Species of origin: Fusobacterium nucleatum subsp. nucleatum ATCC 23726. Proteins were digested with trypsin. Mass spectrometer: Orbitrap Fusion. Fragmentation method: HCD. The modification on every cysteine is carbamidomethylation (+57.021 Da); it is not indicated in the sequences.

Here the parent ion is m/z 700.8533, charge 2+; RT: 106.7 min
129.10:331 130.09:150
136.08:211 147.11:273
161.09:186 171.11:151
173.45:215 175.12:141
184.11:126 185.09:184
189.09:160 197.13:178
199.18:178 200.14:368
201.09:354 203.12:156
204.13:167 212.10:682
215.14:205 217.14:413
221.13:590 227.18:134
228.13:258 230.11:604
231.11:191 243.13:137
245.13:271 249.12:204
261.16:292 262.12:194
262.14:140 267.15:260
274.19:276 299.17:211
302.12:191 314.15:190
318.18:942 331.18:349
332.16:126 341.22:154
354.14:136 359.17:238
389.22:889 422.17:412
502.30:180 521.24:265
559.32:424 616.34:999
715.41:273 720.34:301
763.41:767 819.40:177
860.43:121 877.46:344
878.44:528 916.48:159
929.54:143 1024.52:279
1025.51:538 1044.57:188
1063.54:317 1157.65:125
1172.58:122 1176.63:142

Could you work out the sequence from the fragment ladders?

The precursor, m/z 700.8533 with charge state 2+, has neutral mass 1399.692 Da.

We read the y series from the C-terminus, starting from water plus a proton (19.018):
y1 147.11: +128.09 = K
y2 204.13: +57.02 = G
y3 261.16: +57.03 = G
y4 318.18: +57.02 = G
y5 389.22: +71.04 = A
y6 502.30: +113.08 = L/I
y7 559.32: +57.02 = G
y8 616.34: +57.02 = G
y9 763.41: +147.07 = F
y10 877.46: +114.05 = N
y11 1024.52: +147.06 = F
Delta (MH+ - last y): 376.18 = an unread stretch

From these steps alone: [376.18 Da]FNFGGLAGGGK. Read L as L or I.

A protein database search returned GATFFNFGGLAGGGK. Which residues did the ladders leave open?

GATF weighs 376.175, for the gap of 376.18.
Peptide mass: 1399.688 Da (calculated).

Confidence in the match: 0.99
Marked peaks: 129.10 (y1-H2O), 130.09 (y1-NH3), 147.11 (y1), 204.13 (y2), 212.10 (b3-H2O), 228.13 (internal GGL), 230.11 (b3), 261.16 (y3), 262.12 (internal FGG), 299.17 (internal GGLA), 318.18 (y4), 359.17 (b4-H2O), 389.22 (y5), 502.30 (y6), 559.32 (y7), 616.34 (y8), 763.41 (y9), 860.43 (y10-NH3), 877.46 (y10), 1024.52 (y11)